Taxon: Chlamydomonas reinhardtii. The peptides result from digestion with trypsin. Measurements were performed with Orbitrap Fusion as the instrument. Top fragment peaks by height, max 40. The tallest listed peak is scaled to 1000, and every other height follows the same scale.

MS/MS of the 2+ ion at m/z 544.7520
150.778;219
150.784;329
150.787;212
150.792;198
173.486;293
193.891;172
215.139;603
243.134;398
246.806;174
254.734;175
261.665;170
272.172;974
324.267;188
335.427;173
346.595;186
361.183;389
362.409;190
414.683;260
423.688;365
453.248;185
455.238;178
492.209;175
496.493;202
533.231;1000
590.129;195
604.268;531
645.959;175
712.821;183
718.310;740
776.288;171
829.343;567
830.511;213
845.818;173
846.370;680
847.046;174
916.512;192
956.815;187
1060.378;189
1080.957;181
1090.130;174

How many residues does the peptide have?
10 residues in total.

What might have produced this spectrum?
- LEQNAGDADR (0.99)

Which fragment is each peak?
361.18 y3
533.23 y5
604.27 y6
718.31 y7
846.37 y8
423.69 y8²⁺
243.13 b2
829.34 y8-NH3
414.68 y8-H2O²⁺
215.14 a2